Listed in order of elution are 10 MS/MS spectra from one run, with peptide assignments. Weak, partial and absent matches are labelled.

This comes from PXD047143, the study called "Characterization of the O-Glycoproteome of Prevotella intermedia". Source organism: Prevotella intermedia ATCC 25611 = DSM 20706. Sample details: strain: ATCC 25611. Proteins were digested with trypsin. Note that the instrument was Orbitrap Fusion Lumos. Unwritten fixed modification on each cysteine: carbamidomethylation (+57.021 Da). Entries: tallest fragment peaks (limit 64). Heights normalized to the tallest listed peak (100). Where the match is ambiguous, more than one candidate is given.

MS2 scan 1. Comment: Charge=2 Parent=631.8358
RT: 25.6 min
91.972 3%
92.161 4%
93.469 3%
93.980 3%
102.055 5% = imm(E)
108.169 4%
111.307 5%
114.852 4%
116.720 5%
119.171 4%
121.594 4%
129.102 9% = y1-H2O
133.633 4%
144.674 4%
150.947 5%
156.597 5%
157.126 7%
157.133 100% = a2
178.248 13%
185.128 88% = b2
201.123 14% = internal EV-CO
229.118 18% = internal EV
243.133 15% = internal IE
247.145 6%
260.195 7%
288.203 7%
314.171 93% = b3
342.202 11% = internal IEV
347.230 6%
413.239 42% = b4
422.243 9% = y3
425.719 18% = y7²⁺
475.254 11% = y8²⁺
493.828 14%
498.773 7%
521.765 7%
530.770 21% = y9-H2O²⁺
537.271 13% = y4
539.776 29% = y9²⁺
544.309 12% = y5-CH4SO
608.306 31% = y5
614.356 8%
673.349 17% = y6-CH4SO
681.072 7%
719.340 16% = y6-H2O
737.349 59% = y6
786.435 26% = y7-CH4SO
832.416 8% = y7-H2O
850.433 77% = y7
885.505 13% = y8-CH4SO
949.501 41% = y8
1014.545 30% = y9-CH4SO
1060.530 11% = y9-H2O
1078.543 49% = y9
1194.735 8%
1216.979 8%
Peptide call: AIEVIEADM(ox)KK - confident, 99%
Matched intensity: 85%
Residues the ladder does not order: A1-I2, M9-K11

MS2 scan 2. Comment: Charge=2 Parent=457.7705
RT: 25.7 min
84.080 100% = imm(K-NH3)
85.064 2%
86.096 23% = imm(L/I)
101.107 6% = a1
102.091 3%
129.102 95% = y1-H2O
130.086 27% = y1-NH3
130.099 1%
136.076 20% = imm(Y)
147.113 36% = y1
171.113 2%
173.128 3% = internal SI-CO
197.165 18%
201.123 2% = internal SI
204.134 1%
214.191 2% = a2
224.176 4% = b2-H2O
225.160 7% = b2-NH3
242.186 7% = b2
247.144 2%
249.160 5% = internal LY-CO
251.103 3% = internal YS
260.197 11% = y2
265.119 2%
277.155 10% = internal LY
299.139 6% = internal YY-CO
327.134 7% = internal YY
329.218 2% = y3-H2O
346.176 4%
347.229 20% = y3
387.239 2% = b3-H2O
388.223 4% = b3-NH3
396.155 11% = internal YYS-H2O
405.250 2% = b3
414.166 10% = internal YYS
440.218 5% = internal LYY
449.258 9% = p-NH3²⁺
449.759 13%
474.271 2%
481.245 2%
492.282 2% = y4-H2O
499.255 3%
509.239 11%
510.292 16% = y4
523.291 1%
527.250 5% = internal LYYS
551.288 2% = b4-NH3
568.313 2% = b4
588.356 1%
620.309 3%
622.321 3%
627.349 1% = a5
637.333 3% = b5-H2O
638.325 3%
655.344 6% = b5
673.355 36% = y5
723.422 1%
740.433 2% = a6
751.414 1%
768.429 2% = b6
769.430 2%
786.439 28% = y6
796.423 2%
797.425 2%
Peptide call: KLYYSIK - confident, 99%
Matched intensity: 86%
Residues the ladder does not order: none

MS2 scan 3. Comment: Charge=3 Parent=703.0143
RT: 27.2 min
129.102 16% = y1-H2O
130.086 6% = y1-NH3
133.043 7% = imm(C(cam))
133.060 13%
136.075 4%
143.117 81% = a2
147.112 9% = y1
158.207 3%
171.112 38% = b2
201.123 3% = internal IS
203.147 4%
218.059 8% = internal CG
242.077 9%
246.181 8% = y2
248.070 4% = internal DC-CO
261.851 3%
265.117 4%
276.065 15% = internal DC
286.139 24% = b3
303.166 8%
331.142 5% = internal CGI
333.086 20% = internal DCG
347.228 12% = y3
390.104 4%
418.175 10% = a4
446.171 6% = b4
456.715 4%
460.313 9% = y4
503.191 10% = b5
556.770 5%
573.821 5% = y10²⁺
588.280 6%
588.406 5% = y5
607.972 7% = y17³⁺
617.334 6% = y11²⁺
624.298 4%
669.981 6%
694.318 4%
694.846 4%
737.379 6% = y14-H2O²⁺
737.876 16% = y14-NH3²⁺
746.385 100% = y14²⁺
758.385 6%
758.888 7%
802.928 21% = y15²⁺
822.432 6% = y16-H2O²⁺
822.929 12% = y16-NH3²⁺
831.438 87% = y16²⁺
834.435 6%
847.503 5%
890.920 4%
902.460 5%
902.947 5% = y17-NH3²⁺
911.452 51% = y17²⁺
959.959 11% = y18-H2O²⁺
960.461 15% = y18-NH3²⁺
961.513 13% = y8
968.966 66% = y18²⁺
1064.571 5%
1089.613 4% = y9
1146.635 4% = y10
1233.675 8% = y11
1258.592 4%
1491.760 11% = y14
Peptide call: GLDCGISGNSGKDEEKLTVK - confident, 99%
Matched intensity: 86%
Residues the ladder does not order: G1-L2, S7-N9, D13-E15

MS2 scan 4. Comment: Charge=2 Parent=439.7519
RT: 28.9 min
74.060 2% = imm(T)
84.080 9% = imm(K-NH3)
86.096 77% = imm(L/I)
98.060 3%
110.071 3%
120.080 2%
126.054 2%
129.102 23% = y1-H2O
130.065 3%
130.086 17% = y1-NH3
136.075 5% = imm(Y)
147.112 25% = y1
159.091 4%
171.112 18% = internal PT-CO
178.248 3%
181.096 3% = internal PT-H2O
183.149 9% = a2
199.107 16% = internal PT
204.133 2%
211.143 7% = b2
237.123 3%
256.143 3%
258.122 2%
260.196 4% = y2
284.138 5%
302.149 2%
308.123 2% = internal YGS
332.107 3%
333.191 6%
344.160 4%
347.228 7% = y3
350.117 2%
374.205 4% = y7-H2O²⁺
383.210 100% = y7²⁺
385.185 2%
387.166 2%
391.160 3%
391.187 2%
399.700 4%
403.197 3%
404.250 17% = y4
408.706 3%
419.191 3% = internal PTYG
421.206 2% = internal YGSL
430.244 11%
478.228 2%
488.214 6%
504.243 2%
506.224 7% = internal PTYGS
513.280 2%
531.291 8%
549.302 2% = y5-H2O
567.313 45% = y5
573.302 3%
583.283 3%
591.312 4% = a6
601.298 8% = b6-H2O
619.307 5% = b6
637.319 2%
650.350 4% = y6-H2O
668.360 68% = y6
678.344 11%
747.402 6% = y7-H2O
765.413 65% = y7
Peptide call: IPTYGSLK - tentative, 50% or LPTYGSLK - tentative, 50%
The sequence fits with Ile and with Leu.

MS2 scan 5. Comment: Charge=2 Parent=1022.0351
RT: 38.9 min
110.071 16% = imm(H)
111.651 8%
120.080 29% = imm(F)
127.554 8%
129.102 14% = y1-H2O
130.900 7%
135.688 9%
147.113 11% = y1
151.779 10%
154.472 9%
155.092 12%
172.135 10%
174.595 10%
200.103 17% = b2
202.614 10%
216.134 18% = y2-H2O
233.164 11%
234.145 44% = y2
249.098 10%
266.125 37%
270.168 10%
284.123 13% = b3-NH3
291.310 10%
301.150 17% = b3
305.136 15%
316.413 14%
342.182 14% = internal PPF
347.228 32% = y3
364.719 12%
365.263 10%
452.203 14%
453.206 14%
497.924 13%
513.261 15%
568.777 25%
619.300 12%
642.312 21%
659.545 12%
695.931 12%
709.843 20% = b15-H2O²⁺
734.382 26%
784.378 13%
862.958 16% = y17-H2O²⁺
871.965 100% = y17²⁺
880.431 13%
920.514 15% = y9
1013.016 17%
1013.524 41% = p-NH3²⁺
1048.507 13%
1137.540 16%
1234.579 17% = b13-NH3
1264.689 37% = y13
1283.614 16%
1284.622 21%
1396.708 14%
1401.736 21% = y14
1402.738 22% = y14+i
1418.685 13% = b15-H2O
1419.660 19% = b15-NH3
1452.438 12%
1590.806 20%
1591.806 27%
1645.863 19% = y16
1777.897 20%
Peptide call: QATPPFHSASVGAGQFLISK - fairly confident, 90%
Matched intensity: 49%
Residues the ladder does not order: Q1-A2, P5-F6, S8-V11, G12-L17

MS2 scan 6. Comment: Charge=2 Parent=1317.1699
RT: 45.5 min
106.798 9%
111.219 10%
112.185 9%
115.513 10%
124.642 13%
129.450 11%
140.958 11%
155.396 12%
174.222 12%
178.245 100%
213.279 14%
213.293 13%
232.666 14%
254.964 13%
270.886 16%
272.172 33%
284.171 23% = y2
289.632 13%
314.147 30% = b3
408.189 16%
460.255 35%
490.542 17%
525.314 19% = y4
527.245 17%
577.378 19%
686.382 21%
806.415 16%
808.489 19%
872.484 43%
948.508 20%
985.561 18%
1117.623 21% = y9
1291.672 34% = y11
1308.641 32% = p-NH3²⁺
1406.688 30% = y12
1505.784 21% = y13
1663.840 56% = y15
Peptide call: GQQVGTGQTLGTVDSSGIFQFQLHK - fairly confident, 90%
Matched intensity: 32%
Residues the ladder does not order: G1-Q3, V4-L10, G11-T12, G17-F21, Q22-L23, H24-K25

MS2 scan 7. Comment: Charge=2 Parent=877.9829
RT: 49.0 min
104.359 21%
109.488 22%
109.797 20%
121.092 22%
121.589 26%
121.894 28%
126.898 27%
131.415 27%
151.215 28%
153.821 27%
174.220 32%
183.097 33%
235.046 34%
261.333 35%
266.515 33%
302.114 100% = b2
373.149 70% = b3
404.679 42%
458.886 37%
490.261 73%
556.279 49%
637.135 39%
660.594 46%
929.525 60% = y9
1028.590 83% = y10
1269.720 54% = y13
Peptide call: DWAIGAIVGWGKGTPVK - fairly confident, 90%
Matched intensity: 34%
Protein match: Outer membrane protein beta-barrel domain-containing protein (CTI16_07060, A0A2G8I5Q7)
Residues the ladder does not order: D1-W2, G5-I7, G9-K17

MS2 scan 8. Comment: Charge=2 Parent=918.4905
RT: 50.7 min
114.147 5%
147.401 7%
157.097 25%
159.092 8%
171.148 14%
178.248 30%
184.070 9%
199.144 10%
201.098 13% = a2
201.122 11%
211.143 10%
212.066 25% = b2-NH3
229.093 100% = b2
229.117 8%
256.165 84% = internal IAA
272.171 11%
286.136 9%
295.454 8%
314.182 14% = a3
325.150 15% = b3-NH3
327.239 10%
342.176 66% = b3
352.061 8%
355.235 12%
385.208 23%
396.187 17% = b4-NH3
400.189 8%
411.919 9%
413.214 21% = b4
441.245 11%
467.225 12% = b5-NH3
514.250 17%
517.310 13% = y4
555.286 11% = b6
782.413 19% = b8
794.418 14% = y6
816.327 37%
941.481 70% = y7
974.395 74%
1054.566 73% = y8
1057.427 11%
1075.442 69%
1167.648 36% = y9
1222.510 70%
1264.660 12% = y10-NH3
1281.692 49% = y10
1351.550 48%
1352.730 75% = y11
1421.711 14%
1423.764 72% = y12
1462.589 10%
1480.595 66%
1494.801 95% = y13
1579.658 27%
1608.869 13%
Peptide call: NNIAAANLIFNYTLQR - confident, 99%
Matched intensity: 56%
Residues the ladder does not order: N11-Y12, T13-R16

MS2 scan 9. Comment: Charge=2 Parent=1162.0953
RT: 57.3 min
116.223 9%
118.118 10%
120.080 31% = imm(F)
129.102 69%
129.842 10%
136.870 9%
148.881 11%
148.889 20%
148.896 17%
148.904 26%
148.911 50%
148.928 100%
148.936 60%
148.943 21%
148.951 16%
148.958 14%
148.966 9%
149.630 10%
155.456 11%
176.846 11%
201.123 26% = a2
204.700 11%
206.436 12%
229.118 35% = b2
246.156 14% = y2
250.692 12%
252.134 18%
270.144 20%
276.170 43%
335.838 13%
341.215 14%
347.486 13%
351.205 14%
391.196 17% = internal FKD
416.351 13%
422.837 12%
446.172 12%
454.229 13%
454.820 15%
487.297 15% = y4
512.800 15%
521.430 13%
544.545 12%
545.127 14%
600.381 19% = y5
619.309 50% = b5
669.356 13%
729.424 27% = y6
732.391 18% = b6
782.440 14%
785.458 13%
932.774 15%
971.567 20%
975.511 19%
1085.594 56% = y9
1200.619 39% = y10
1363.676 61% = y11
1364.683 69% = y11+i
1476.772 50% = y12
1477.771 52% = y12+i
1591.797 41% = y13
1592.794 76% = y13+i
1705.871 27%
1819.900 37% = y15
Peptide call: DLFKDIDLYDDQIELLQAR - confident, 99%
Matched intensity: 45%
Residues the ladder does not order: D1-L2, F3-K4, D11-I13, L16-Q17, A18-R19

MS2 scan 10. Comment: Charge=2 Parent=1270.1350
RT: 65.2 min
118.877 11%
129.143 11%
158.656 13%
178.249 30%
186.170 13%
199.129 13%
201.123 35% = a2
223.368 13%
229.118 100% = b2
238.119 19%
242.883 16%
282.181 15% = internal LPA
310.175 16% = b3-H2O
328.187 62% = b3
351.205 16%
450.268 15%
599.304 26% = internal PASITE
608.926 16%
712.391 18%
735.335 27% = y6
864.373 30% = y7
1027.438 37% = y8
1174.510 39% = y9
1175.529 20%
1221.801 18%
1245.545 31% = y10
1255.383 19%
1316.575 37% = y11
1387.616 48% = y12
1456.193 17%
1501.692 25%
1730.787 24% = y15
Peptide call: EVVLPASITEIAAAFYECGELEK - fairly confident, 90%
Matched intensity: 64%
Residues the ladder does not order: E1-V2, L4-I8, T9-I11, C18-K23